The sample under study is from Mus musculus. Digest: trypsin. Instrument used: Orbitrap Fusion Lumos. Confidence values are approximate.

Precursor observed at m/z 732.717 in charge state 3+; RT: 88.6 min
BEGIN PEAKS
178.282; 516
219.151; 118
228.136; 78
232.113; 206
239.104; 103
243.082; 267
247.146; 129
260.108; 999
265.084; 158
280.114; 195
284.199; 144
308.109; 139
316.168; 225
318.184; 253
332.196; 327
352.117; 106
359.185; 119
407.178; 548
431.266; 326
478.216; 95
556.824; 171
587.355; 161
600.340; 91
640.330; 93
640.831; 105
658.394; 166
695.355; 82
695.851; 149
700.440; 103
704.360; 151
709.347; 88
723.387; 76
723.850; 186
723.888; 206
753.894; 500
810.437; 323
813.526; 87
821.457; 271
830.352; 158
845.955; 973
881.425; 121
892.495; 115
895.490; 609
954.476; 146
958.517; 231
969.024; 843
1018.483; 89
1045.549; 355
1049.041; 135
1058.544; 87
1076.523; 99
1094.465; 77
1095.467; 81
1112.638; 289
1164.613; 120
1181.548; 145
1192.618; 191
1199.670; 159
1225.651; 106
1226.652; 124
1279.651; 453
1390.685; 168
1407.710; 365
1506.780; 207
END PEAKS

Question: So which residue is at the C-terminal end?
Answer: K, that is, lysine.

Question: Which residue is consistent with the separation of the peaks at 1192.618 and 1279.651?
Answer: Measured gap 87.033 versus residue mass 87.032: a match to serine (S).

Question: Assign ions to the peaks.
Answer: 332.196 [y3 +GQK], 431.266 [y4 +V], 658.394 [y6 +NI], 821.457 [y7 +Y], 958.517 [y8 +H], 1045.549 [y9 +S], 1192.618 [y10 +F], 1279.651 [y11 +S], 640.330 [y11++], 1407.710 [y12 +Q], 704.360 [y12++], 1506.780 [y13 +V], 753.894 [y13++], 810.437 [y14++ +L], 845.955 [y15++ +A], 895.490 [y16++ +V], 969.024 [y17++ +F], 1049.041 [y18++ +C[Carbamidomethyl]], 260.108 [b2 +VC[Carbamidomethyl]], 407.178 [b3 +F], 1390.685 [y12-NH3], 695.355 [y12-H2O++], 695.851 [y12-NH3++], 232.113 [a2], 219.151 [int. FV-CO], 228.136 [int. VQ], 247.146 [int. FV], 280.114 [int. C[Carbamidomethyl]F-CO], 284.199 [int. VAL], 308.109 [int. C[Carbamidomethyl]F], 318.184 [int. FVA], 478.216 [int. C[Carbamidomethyl]FVA], 640.831 [y11++ isotope]

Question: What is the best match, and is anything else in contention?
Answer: VC[Carbamidomethyl]FVALVQSFSHYNIVGQK (confident, 99%)

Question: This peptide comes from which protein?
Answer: Elongator complex protein 6 (Elp6, Q8BK75), residues 49 to 67.

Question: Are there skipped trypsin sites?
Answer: No missed cleavages.